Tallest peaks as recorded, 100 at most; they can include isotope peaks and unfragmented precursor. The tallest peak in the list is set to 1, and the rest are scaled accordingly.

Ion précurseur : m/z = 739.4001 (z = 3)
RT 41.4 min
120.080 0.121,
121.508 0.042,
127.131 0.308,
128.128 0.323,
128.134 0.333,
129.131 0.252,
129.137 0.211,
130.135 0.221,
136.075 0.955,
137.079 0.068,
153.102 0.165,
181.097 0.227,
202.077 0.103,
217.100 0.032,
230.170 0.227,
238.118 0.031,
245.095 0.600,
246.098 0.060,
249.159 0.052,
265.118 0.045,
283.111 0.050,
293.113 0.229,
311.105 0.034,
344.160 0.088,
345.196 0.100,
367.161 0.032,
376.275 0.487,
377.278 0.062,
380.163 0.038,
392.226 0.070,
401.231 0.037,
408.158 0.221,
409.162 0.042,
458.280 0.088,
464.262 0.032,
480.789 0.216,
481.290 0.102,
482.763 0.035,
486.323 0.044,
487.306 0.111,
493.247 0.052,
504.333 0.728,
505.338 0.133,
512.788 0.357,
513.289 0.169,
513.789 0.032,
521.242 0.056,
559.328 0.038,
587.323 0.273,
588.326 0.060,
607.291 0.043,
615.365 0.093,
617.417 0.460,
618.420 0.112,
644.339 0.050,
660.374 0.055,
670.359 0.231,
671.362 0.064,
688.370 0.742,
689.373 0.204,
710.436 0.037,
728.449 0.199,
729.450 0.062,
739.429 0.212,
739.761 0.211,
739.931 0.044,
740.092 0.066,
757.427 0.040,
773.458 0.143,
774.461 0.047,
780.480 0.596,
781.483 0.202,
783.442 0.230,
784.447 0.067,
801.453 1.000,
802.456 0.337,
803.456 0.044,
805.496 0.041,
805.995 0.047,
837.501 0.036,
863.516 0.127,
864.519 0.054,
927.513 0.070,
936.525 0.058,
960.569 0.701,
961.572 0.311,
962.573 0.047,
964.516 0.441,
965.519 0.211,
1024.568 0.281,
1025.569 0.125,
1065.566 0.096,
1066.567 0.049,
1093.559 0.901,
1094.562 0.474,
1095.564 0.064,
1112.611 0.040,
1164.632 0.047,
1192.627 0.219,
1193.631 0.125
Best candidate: [TMT6plex]-DLETIYEVPM[Oxidation]YLQK[TMT6plex]
P(correct): 99%
Alternative assignments: none
Formula: C96[13C]8H164N18[15N]2O30S | Error: -3.0 ppm | Share of listed intensity explained: 88% | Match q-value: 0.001 | Precursor neutral mass: 2215.178 Da
Ion assignments:
* 801.453 = b5
* 136.075 = immonium Y
* 1093.559 = b7
* 688.370 = b4
* 504.333 = y2
* 960.569 = y6-CH4SO
* 245.095 = internal PM[Oxidation]
* 780.480 = y4
* 376.275 = y1
* 1094.562 = b7 isotope
* 617.417 = y3
* 964.516 = b6
* 512.788 = y6++
* 802.456 = b5 isotope
* 128.134 = reporter ion
* 128.128 = reporter ion
* 961.572 = y6-CH4SO isotope
* 127.131 = reporter ion
* 1024.568 = y6
* 587.323 = b3
* 129.131 = reporter ion
* 670.359 = b4-H2O
* 783.442 = b5-H2O
* 293.113 = internal YE
* 230.170 = tag ion
* 130.135 = reporter ion
* 408.158 = internal PM[Oxidation]Y
* 1192.627 = b8
* 480.789 = y6-CH4SO++
* 965.519 = b6 isotope
* 129.137 = reporter ion
* 689.373 = b4 isotope
* 781.483 = y4 isotope
* 513.289 = y6++ isotope
* 773.458 = a5
* 505.338 = y2 isotope
* 863.516 = y5-CH4SO
* 1193.631 = b8 isotope
* 1025.569 = y6 isotope
* 618.420 = y3 isotope
* 487.306 = y2-NH3
* 481.290 = y6-CH4SO++ isotope
* 345.196 = b1
* 1065.566 = a7
* 458.280 = b2
* 927.513 = y5
* 137.079 = immonium Y isotope
* 784.447 = b5-H2O isotope
* 671.362 = b4-H2O isotope
* 1095.564 = b7 2nd isotope
* 377.278 = y1 isotope
* 588.326 = b3 isotope
* 246.098 = internal PM[Oxidation] isotope
* 936.525 = a6
* 521.242 = internal PM[Oxidation]YL
* 660.374 = a4
* 864.519 = y5-CH4SO isotope
* 283.111 = internal M[Oxidation]Y-CO
* 1066.567 = a7 isotope
* 962.573 = y6-CH4SO 2nd isotope
* 1164.632 = a8
* 774.461 = a5 isotope
* 265.118 = internal YE-CO
* 803.456 = b5 2nd isotope
* 486.323 = y2-H2O
* 409.162 = internal PM[Oxidation]Y isotope
* 559.328 = a3
* 311.105 = internal M[Oxidation]Y
* 513.789 = y6++ 2nd isotope
* 217.100 = internal PM[Oxidation]-CO
* 464.262 = y5++

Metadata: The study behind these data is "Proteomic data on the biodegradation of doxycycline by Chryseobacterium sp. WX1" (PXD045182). Organism: Chryseobacterium sp. P567. Sample conditions: strain: WX1; material: cells; time: 24 h; medium: doxycycline degradation medium. Protein digestion was performed with trypsin. The peptide ions were fragmented by HCD; the mass spectrometer was Orbitrap Exploris 480.